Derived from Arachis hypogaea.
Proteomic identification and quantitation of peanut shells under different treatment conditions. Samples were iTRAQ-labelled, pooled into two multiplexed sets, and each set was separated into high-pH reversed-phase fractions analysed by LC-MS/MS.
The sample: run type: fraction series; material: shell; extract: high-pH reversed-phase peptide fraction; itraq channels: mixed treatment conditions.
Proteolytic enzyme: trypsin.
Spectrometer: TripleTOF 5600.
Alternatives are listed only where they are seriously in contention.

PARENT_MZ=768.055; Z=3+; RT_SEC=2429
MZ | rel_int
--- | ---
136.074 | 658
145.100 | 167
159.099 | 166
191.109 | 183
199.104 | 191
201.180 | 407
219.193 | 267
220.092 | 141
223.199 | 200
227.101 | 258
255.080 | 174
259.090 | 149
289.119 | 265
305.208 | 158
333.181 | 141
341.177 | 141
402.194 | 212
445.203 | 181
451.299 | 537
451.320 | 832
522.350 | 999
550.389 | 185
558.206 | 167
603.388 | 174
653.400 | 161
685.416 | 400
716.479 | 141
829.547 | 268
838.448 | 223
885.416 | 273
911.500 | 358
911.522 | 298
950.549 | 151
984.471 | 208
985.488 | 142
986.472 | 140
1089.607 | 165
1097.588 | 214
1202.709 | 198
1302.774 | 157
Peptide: SGTLFDNVLLTDDPEYAK(+304.21), probability 60%
Observed mass: 2301.143 Da
Assignments: Y immonium = 136.074 | b4-H2O = 341.177 | y1 = 451.320 | y2 = 522.350 | y3 = 685.416 | y5 = 911.522